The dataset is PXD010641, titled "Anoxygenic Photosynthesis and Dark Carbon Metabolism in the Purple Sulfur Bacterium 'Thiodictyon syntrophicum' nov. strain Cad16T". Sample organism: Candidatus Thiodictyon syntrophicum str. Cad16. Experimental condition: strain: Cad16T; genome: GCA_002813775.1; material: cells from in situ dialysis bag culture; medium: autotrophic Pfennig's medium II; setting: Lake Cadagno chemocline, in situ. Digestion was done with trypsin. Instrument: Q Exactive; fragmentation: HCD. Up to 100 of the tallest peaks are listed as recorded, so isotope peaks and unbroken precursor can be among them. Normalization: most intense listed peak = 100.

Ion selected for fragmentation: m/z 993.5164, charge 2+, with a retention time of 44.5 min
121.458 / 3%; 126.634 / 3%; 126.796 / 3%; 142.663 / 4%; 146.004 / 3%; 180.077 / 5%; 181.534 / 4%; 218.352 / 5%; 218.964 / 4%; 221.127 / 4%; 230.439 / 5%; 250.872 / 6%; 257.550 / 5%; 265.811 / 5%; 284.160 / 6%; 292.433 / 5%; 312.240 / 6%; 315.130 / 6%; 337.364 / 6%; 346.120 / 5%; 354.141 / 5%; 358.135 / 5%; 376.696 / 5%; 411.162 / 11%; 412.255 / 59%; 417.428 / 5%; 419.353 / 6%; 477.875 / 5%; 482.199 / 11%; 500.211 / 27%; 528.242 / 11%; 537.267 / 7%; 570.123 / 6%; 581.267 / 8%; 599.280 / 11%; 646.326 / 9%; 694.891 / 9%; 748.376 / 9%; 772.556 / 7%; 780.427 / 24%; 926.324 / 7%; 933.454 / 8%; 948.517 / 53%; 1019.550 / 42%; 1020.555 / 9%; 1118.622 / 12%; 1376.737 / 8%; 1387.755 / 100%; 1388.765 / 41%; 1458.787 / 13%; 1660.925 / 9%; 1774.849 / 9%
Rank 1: VDGGGAAAPTAVAPAPAAEPPAK
Confidence: high
Elemental formula: C87H140N24O29
Error: -1.8 ppm
Share of listed intensity explained: 61%
Bonds covered: 7 of 22
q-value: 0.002
Protein match: Acetyltransferase component of pyruvate dehydrogenase complex (THSYN_01160, A0A2K8U3T0)
Protein's organism: Candidatus Thiodictyon
Observed mass: 1985.018 Da
Order not fixed by the main ion series: V1-A7, P9-A11, P14-A15, P16-E19, P20-K23
Annotated peaks: 412.26 -> y(4) | 780.43 -> y(8) | 948.52 -> y(10) | 1019.55 -> y(11) | 1118.62 -> y(12) | 1387.76 -> y(15) | 1458.79 -> y(16) | 528.24 -> b(7) | 599.28 -> b(8) | 581.27 -> b(8)-H2O | 537.27 -> internal-PAPAAE | 1020.56 -> y(11) 13C | 1388.77 -> y(15) 13C